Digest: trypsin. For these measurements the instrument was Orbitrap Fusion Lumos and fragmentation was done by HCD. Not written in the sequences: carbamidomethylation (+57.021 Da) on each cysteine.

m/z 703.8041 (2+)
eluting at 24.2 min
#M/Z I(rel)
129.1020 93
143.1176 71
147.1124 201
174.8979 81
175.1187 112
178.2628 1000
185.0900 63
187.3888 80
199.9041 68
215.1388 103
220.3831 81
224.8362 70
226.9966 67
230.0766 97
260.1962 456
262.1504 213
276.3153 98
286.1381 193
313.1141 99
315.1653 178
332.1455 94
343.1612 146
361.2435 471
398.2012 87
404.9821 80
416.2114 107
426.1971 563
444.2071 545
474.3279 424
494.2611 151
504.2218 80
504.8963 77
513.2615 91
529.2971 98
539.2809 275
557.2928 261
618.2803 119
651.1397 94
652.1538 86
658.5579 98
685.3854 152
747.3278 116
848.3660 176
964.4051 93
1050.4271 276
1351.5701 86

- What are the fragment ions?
  175.1187 = y1, 618.2803 = y6, 747.3278 = y7, 848.3660 = y8, 1050.4271 = y10, 286.1381 = b3, 444.2071 = b5, 426.1971 = b5-18, 143.1176 = a2, 416.2114 = a5

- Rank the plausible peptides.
  LGDASDTEAADGER 0.99

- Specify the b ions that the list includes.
  b3 and b5.